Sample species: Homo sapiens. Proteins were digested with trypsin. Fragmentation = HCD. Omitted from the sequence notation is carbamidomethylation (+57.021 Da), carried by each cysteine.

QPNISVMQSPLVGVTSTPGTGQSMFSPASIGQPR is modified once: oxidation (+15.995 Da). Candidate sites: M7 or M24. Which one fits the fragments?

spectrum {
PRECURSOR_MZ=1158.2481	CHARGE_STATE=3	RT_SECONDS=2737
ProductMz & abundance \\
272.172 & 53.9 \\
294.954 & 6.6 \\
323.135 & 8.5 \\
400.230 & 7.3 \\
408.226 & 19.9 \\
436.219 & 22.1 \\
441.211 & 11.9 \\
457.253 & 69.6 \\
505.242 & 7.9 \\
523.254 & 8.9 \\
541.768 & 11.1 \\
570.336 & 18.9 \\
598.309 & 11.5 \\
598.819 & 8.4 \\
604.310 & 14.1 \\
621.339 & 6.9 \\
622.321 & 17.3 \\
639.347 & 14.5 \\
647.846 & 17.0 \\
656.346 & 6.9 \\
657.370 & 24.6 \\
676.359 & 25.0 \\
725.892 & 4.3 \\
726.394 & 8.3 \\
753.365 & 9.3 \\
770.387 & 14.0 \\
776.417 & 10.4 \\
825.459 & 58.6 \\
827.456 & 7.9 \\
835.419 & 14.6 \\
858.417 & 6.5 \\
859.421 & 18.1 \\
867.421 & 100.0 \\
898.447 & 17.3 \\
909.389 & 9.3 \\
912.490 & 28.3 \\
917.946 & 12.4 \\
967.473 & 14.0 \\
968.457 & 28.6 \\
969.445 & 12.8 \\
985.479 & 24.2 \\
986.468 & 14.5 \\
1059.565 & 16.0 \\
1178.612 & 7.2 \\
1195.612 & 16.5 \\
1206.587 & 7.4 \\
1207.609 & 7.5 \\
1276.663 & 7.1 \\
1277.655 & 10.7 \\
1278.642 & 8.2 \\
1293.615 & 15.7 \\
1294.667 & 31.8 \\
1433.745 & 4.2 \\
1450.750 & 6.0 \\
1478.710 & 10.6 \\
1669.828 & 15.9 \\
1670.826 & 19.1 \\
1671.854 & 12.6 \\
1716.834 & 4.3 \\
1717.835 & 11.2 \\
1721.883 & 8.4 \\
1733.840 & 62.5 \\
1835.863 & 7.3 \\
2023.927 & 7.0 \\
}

Site assignment: M24 (QPNISVMQSPLVGVTSTPGTGQSM[Oxidation]FSPASIGQPR). The evidence from y17++ at 867.421, b9 at 985.479 and y17 at 1733.840 fits M24 and not M7.

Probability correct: 99%
Matched peaks:
272.172: y2
400.230: y3
457.253: y4
570.336: y5
657.370: y6
825.459: y8
912.490: y9
1059.565: y10
1206.587: y11
1293.615: y12
1478.710: y14
1733.840: y17
867.421: y17++
917.946: y18++
639.347: b6
770.387: b7
898.447: b8
985.479: b9
1195.612: b11
1669.828: y17-CH4SO
835.419: y17-CH4SO++
858.417: y17-H2O++
323.135: b3-NH3
436.219: b4-NH3
523.254: b5-NH3
621.339: b6-H2O
622.321: b6-NH3
753.365: b7-NH3
967.473: b9-H2O
968.457: b9-NH3
1276.663: b12-H2O
1277.655: b12-NH3
1433.745: b14-NH3
1721.883: b17-H2O
441.211: PGTGQ internal
1670.826: y17-CH4SO iso1